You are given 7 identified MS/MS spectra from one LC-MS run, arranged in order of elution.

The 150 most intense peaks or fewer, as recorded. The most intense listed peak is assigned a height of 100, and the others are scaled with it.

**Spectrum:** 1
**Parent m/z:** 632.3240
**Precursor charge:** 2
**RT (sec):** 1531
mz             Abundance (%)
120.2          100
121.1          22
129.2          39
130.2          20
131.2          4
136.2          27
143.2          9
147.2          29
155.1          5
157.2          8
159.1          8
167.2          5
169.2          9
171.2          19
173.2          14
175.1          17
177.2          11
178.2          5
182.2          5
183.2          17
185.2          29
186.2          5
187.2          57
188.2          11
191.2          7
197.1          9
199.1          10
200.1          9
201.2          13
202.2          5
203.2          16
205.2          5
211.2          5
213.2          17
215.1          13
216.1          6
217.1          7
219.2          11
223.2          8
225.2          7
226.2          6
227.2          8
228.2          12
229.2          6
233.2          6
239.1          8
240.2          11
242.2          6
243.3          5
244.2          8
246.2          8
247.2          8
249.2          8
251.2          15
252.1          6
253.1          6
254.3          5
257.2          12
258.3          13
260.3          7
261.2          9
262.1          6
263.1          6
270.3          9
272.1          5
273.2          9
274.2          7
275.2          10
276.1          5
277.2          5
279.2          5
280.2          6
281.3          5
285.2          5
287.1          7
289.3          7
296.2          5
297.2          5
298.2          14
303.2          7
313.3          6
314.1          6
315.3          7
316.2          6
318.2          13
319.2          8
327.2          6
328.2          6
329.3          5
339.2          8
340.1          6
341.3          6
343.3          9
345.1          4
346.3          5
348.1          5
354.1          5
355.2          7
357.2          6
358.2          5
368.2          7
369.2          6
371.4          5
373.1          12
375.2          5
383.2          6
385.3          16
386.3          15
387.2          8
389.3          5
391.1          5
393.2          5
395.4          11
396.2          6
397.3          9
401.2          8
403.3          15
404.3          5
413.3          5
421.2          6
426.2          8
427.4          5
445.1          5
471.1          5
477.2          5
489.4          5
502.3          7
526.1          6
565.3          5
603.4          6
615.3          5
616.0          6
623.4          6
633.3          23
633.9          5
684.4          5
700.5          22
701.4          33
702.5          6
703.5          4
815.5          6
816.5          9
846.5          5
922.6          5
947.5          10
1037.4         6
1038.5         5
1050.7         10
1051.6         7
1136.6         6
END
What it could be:
- LGFMDPTVQQK | confident, 99%
Peak assignments: 120.2 [imm(F)], 129.2 [y(1)-H2O], 143.2 [a(2)], 147.2 [y(1)], 171.2 [b(2)], 257.2 [y(2)-H2O], 258.3 [y(2)-NH3], 275.2 [y(2)], 318.2 [b(3)], 385.3 [y(3)-H2O], 403.3 [y(3)], 404.3 [y(3)+i], 502.3 [y(4)], 603.4 [y(5)], 700.5 [y(6)], 815.5 [y(7)]

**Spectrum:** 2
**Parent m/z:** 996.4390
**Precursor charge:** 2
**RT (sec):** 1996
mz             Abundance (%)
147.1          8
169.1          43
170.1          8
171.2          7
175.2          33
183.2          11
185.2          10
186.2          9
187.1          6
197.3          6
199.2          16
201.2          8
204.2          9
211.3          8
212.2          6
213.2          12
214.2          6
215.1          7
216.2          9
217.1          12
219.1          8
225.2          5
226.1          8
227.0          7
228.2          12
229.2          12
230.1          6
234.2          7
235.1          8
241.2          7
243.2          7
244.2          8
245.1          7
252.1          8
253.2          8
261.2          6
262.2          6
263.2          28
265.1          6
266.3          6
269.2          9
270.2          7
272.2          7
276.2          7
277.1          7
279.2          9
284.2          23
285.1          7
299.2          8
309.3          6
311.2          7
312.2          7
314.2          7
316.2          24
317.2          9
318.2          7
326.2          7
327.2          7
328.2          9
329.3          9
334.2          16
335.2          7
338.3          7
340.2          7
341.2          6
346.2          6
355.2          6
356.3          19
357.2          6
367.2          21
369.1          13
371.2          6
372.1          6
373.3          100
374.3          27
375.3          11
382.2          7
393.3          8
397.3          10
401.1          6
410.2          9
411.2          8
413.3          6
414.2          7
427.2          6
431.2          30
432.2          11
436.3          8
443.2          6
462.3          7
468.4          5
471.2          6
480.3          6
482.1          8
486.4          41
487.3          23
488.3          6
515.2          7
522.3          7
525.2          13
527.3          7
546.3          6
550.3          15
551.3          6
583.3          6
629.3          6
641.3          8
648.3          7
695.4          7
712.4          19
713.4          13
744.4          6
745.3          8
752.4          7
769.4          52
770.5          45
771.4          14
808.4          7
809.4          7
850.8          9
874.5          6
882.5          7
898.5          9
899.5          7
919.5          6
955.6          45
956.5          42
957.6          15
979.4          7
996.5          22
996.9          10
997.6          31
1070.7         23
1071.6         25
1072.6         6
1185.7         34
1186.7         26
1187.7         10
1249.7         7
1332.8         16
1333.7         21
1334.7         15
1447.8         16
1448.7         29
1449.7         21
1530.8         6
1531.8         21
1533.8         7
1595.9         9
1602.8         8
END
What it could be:
- IDPAM[Oxidation]DFDDGEGPELPTR via the M+1 peak | confident, 99%
Peak assignments: 175.2 [y(1)], 201.2 [a(2)], 229.2 [b(2)], 276.2 [y(2)], 326.2 [b(3)], 355.2 [y(3)-H2O], 356.3 [y(3)-NH3], 357.2 [y(3)-NH3+i], 373.3 [y(3)], 374.3 [y(3)+i], 397.3 [b(4)], 468.4 [y(4)-H2O], 486.4 [y(4)], 641.3 [b(6)-H2O], 695.4 [y(6)-NH3], 712.4 [y(6)], 769.4 [y(7)], 898.5 [y(8)], 955.6 [y(9)], 1070.7 [y(10)], 1185.7 [y(11)], 1186.7 [y(11)+i], 1332.8 [y(12)], 1447.8 [y(13)]

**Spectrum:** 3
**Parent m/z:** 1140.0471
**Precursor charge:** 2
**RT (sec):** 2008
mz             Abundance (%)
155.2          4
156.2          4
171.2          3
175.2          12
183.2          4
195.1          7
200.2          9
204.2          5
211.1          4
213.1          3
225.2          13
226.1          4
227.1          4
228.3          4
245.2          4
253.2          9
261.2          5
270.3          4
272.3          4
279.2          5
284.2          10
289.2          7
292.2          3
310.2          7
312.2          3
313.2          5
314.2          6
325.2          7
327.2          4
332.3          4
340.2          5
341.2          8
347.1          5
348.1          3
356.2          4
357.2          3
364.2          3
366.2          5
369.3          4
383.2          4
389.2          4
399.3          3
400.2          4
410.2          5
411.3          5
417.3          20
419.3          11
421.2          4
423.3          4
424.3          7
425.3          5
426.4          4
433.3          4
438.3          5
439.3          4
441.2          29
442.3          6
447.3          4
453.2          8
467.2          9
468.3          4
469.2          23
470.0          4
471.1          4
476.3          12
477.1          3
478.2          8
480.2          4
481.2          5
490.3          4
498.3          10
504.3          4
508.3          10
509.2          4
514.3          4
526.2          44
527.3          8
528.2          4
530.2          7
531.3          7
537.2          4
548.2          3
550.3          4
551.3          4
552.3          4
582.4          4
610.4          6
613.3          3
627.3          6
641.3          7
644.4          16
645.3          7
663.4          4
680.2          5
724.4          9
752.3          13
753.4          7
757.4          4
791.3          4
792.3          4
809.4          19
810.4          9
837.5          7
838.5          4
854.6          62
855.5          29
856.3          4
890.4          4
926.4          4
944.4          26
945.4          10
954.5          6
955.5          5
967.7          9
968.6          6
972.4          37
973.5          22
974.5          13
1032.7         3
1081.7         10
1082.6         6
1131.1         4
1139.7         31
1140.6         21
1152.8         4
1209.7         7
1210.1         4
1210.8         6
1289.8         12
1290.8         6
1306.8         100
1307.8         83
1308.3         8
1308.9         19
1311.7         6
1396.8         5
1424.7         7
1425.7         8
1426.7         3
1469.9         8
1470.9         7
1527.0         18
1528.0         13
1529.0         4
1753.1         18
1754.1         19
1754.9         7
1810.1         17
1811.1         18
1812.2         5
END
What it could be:
- SEDHGPEGYPGANLPINIQNR via the M+1 peak | confident, 99%
Peak assignments: 175.2 [y(1)], 272.3 [y(2)-NH3], 289.2 [y(2)], 314.2 [b(3)-H2O], 332.3 [b(3)], 399.3 [y(3)-H2O], 400.2 [y(3)-NH3], 417.3 [y(3)], 441.2 [a(4)], 469.2 [b(4)], 470.0 [b(4)+i], 498.3 [a(5)], 508.3 [b(5)-H2O], 526.2 [b(5)], 527.3 [b(5)+i], 644.4 [y(5)], 645.3 [y(5)+i], 724.4 [a(7)], 752.3 [b(7)], 753.4 [b(7)+i], 757.4 [y(6)], 809.4 [b(8)], 810.4 [b(8)+i], 837.5 [y(7)-NH3], 838.5 [y(7)-NH3+i], 854.6 [y(7)], 855.5 [y(7)+i], 944.4 [a(9)], 954.5 [b(9)-H2O], 967.7 [y(8)], 968.6 [y(8)+i], 972.4 [b(9)], 973.5 [b(9)+i], 1081.7 [y(9)], 1082.6 [y(9)+i], 1152.8 [y(10)], 1209.7 [y(11)], 1289.8 [y(12)-NH3], 1290.8 [y(12)-NH3+i], 1306.8 [y(12)], 1307.8 [y(12)+i], 1311.7 [b(13)], 1424.7 [b(14)], 1425.7 [b(14)+i], 1469.9 [y(13)], 1470.9 [y(13)+i], 1527.0 [y(14)], 1528.0 [y(14)+i], 1753.1 [y(16)], 1754.1 [y(16)+i], 1810.1 [y(17)], 1811.1 [y(17)+i]

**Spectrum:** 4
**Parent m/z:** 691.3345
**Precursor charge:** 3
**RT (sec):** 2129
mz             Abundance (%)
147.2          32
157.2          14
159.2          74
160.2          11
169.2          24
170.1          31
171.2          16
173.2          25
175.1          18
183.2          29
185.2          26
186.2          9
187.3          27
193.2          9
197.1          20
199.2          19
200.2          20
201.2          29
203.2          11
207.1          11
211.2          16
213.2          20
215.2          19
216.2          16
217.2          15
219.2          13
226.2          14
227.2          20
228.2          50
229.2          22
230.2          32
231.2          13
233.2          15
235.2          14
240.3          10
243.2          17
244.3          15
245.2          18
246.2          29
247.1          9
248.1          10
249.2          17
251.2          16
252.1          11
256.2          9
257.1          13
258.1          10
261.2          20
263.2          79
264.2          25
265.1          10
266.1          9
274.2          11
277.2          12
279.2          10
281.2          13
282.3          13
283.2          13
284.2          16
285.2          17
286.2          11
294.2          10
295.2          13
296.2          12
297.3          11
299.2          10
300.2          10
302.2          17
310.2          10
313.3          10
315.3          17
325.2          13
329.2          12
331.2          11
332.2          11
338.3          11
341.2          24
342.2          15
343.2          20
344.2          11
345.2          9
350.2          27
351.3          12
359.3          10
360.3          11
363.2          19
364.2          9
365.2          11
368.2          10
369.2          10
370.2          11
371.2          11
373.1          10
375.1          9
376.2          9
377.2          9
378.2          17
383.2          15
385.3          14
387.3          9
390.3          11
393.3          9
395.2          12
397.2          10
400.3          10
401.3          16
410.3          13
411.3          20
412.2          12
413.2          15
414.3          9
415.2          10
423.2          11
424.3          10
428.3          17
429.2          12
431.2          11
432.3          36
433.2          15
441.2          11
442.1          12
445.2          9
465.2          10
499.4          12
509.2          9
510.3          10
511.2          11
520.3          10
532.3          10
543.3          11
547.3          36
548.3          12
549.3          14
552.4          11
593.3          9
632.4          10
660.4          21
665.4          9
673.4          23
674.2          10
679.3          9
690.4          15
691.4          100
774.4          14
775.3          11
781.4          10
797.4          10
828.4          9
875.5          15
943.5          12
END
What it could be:
- WPQHFTLNGDTNIDGEVK via the M+1 peak | fairly confident, 95%
Peak assignments: 147.2 [y(1)], 159.2 [imm(W)], 228.2 [y(2)-H2O], 246.2 [y(2)], 256.2 [a(2)], 284.2 [b(2)], 432.3 [y(4)], 547.3 [y(5)], 548.3 [y(5)+i], 549.3 [b(4)], 660.4 [y(6)], 774.4 [y(7)], 797.4 [b(6)], 875.5 [y(8)]

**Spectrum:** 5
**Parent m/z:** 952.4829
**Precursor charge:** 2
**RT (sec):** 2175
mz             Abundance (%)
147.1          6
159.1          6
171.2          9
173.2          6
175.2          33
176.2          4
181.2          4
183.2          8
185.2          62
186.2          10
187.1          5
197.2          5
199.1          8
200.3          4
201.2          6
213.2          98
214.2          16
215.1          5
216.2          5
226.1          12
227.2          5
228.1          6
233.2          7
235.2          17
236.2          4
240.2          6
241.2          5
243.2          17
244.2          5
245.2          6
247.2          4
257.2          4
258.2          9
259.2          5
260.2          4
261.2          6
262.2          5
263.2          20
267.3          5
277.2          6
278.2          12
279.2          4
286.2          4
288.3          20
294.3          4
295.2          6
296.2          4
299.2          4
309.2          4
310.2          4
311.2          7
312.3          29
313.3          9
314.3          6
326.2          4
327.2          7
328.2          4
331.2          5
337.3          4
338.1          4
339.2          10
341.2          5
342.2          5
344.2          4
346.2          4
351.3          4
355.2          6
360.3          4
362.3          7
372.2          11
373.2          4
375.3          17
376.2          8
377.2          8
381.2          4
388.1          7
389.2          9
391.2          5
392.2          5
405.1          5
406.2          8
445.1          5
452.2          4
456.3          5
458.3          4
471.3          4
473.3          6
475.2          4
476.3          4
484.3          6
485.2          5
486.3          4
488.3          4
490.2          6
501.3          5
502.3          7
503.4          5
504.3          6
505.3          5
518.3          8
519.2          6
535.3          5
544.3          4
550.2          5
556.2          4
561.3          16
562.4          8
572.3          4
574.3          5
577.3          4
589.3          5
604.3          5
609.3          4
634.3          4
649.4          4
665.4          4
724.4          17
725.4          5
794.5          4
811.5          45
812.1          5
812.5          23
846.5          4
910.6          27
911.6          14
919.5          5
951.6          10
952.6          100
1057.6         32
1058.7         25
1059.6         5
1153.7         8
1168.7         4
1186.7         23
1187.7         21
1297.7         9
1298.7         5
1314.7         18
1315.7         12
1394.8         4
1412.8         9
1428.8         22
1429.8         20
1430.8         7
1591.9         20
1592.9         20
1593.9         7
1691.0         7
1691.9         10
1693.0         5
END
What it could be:
- IVVYNQEFVSYGETVR via the M+1 peak | confident, 98%
Peak assignments: 175.2 [y(1)], 185.2 [a(2)], 213.2 [b(2)], 294.3 [b(3)-H2O], 312.3 [b(3)], 375.3 [y(3)], 504.3 [y(4)], 561.3 [y(5)], 562.4 [y(5)+i], 724.4 [y(6)], 725.4 [y(6)+i], 794.5 [y(7)-NH3], 811.5 [y(7)], 910.6 [y(8)], 911.6 [y(8)+i], 1057.6 [y(9)], 1058.7 [y(9)+i], 1168.7 [y(10)-H2O], 1186.7 [y(10)], 1187.7 [y(10)+i], 1297.7 [y(11)-NH3], 1298.7 [y(11)-NH3+i], 1314.7 [y(11)], 1315.7 [y(11)+i], 1428.8 [y(12)], 1429.8 [y(12)+i], 1591.9 [y(13)], 1592.9 [y(13)+i], 1691.0 [y(14)]

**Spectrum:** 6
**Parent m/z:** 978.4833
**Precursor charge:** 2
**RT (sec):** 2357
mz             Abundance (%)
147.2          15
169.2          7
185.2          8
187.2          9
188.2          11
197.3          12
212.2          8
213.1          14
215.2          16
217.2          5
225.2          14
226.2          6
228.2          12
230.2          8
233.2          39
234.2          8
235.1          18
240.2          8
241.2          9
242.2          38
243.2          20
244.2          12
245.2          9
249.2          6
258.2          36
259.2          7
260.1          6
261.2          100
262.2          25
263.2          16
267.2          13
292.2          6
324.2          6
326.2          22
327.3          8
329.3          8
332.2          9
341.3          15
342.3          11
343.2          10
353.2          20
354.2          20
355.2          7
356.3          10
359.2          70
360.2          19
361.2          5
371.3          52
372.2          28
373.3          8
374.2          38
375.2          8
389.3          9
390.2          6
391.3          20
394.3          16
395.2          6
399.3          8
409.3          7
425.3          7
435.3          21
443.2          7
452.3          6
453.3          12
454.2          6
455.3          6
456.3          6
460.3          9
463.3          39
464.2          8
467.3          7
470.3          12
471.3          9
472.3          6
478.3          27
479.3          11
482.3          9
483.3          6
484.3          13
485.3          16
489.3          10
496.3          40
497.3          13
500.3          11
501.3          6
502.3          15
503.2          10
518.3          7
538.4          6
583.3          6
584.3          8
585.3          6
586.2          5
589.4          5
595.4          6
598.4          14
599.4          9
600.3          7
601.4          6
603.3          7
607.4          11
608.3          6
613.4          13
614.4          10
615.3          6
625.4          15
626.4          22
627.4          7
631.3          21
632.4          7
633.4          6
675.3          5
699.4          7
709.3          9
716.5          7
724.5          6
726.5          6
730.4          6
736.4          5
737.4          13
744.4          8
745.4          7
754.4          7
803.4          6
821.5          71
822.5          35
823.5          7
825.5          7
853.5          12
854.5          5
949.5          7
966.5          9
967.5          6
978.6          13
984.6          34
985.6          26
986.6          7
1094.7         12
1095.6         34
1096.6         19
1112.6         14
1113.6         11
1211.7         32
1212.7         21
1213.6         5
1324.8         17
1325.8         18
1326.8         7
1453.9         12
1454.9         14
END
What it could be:
- MELQELVQYPVEHPDK via the M+1 peak | confident, 99%
Peak assignments: 147.2 [y(1)], 233.2 [a(2)], 261.2 [b(2)], 262.2 [y(2)], 356.3 [b(3)-H2O], 359.2 [y(3)], 360.2 [y(3)+i], 374.2 [b(3)], 375.2 [b(3)+i], 478.3 [y(4)-H2O], 484.3 [b(4)-H2O], 485.3 [b(4)-NH3], 496.3 [y(4)], 497.3 [y(4)+i], 502.3 [b(4)], 603.3 [a(5)], 607.4 [y(5)-H2O], 613.4 [b(5)-H2O], 625.4 [y(5)], 631.3 [b(5)], 632.4 [b(5)+i], 716.5 [a(6)], 724.5 [y(6)], 726.5 [b(6)-H2O], 744.4 [b(6)], 803.4 [y(7)-H2O], 821.5 [y(7)], 822.5 [y(7)+i], 825.5 [b(7)-H2O], 966.5 [y(8)-H2O], 984.6 [y(8)], 985.6 [y(8)+i], 1095.6 [y(9)-NH3], 1096.6 [y(9)-NH3+i], 1112.6 [y(9)], 1113.6 [y(9)+i], 1211.7 [y(10)], 1212.7 [y(10)+i], 1324.8 [y(11)], 1453.9 [y(12)], 1454.9 [y(12)+i]

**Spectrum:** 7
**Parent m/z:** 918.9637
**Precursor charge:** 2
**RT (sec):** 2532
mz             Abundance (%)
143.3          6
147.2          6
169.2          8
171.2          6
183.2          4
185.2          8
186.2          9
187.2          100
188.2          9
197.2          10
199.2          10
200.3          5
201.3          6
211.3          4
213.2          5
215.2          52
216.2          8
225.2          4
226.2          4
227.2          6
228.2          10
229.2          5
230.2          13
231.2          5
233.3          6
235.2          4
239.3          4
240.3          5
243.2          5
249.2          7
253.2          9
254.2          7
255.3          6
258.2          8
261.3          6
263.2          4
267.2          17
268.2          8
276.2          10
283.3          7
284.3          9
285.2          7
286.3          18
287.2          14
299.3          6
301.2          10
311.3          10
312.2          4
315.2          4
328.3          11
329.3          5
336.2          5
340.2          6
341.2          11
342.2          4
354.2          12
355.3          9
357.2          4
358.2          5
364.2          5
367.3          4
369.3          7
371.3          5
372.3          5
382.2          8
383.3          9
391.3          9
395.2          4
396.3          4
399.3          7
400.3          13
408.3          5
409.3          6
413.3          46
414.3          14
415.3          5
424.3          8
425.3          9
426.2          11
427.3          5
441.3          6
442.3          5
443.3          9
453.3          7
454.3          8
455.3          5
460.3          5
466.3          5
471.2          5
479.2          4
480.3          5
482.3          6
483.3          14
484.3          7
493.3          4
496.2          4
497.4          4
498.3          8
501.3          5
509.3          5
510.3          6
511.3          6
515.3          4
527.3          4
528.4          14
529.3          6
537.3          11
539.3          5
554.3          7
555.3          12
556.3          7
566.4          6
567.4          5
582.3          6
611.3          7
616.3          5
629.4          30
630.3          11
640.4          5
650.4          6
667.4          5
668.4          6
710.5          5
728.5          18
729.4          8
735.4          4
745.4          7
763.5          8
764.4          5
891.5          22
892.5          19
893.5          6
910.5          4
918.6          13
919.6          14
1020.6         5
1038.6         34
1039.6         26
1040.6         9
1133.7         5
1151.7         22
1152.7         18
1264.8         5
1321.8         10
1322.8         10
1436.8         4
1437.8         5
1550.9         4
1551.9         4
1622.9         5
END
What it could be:
- TLANDGLIFYVTDHEK via the M+1 peak | confident, 99%
Peak assignments: 147.2 [y(1)], 187.2 [a(2)], 197.2 [b(2)-H2O], 215.2 [b(2)], 258.2 [a(3) or y(2)-H2O], 276.2 [y(2)], 286.3 [b(3)], 372.3 [a(4)], 382.2 [b(4)-H2O], 383.3 [b(4)-NH3], 400.3 [b(4)], 413.3 [y(3)], 414.3 [y(3)+i], 497.4 [b(5)-H2O], 498.3 [b(5)-NH3], 510.3 [y(4)-H2O], 515.3 [b(5)], 528.4 [y(4)], 529.3 [y(4)+i], 554.3 [b(6)-H2O], 555.3 [b(6)-NH3], 611.3 [y(5)-H2O], 629.4 [y(5)], 630.3 [y(5)+i], 667.4 [b(7)-H2O], 668.4 [b(7)-NH3], 728.5 [y(6)], 729.4 [y(6)+i], 891.5 [y(7)], 1020.6 [y(8)-H2O], 1038.6 [y(8)], 1039.6 [y(8)+i], 1133.7 [y(9)-H2O], 1151.7 [y(9)], 1152.7 [y(9)+i], 1264.8 [y(10)], 1321.8 [y(11)], 1322.8 [y(11)+i], 1436.8 [y(12)], 1437.8 [y(12)+i], 1550.9 [y(13)], 1551.9 [y(13)+i]

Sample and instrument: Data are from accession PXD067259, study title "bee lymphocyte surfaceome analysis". The sample was taken from Apis mellifera. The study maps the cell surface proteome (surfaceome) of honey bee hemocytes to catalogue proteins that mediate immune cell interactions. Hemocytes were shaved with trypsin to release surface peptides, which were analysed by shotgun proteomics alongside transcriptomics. Hemolymph hemocytes pelleted, washed with EDTA-DPBS or EDTA-ABC, cell-surface shaving with trypsin 1 h at 37°C, supernatant further digested 16 h, Omix tip cleanup; nano LC (uPAC column) on Orbitrap Exploris 240, 60 min DDA shotgun. Experimental condition: material: hemocytes; extract: cell-surface tryptic shaving peptides. Proteins were subjected to digestion with trypsin. Fragment spectra were generated by HCD and measured on Orbitrap Exploris 240. Fragment m/z values are accurate only to about 0.5.